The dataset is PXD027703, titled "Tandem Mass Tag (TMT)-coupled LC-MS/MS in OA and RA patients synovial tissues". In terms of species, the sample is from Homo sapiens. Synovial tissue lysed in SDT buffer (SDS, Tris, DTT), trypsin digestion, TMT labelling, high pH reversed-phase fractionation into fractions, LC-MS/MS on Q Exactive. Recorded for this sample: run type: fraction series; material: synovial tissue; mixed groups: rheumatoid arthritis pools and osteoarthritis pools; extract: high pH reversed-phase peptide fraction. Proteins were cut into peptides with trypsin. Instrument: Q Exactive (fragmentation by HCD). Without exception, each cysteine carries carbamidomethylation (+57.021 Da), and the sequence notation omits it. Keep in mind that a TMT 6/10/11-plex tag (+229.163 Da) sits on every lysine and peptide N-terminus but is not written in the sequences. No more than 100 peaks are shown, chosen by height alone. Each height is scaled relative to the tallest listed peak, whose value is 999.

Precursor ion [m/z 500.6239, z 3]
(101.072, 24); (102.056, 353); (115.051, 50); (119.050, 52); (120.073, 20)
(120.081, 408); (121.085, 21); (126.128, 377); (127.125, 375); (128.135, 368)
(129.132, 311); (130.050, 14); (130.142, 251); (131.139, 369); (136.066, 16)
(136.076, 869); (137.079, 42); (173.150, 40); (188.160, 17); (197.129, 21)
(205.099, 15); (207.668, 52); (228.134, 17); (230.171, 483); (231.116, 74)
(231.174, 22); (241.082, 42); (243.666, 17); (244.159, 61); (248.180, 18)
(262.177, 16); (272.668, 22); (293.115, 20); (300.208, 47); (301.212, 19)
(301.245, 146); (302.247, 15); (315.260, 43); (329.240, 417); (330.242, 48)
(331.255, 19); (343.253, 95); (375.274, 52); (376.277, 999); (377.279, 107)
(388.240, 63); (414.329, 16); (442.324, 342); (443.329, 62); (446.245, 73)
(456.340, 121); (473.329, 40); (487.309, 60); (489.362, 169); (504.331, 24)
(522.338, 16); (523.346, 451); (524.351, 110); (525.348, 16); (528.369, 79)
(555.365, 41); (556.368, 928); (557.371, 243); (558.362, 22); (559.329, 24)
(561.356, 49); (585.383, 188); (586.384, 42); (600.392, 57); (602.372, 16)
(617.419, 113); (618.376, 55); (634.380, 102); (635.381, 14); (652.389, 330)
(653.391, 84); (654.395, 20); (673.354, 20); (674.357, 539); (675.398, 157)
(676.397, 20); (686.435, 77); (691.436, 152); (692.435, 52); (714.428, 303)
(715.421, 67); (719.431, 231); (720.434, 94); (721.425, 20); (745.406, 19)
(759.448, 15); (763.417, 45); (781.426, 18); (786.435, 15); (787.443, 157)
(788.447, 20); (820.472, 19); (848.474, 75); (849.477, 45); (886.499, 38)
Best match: VINYEEFK
ID confidence: firm
Modifications: only the fixed ones | Calculated monoisotopic mass: 1498.8437 Da | Intensity explained: 73% | Cleavages seen: 7 of 7 | Stretches of unproven order: none
Ion assignments: Imm-E (102.056), Imm-F (120.081), Imm-F 13C (121.085), reporter (126.128), reporter (127.125), reporter (128.135), reporter (129.132), reporter (130.142), reporter (131.139), Imm-Y (136.076), Imm-Y 13C (137.079), IN internal (228.134), intact tag (230.171), intact tag 13C (231.174), y2^2 (262.177), YE internal (293.115), a1 (301.245), a1 13C (302.247), b1 (329.240), b1 13C (330.242), y1 (376.277), y1 13C (377.279), a2 (414.329), b2 (442.324), b2 13C (443.329), y2 (523.346), y2 13C (524.351), a3 (528.369), b3 (556.368), b3 13C (557.371), y3-H2O (634.380), y3-H2O 13C (635.381), y3 (652.389), y3 13C (653.391), y3 13C2 (654.395), a4 (691.436), a4 13C (692.435), b4 (719.431), b4 13C (720.434), y4-H2O (763.417), y4 (781.426), b5 (848.474), b5 13C (849.477)